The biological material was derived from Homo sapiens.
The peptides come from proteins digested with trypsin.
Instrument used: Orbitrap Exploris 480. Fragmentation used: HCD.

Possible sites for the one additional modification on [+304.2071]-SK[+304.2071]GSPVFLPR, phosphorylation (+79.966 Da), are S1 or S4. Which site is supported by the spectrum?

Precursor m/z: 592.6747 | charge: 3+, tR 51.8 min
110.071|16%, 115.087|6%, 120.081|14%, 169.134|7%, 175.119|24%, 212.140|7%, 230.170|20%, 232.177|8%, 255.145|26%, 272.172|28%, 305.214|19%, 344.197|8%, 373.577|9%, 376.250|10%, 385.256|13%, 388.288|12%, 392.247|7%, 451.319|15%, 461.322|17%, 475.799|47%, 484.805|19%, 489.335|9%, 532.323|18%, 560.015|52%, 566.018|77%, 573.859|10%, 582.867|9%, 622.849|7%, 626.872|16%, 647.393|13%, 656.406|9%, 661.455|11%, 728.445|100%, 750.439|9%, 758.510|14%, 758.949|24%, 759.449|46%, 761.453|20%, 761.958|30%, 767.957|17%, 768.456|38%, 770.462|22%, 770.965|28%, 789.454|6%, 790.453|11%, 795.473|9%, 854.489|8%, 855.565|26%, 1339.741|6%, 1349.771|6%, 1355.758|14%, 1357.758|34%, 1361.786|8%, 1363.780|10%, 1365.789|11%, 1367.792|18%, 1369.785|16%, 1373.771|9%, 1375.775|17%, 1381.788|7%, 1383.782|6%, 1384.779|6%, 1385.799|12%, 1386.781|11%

The evidence from b1 at 392.247 and y9 at 1384.779 fits S4 and not S1. Result: site S4, [+304.2071]-SK[+304.2071]GS[+79.9663]PVFLPR.

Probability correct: 99%
Fragment assignments: y1 at 175.119, y2 at 272.172, y3 at 385.256, y4 at 532.323, y6 at 728.445, y9 at 1384.779, b1 at 392.247, b6 2+ at 622.849, y2-NH3 at 255.145, y8-H3PO4 at 854.489, b4-H3PO4 2+ at 475.799, b6-H3PO4 2+ at 573.859, b7-H3PO4 2+ at 647.393, precursor-H3PO4 3+ at 560.015, internal PVF at 344.197, Imm-F at 120.081, intact tag at 305.214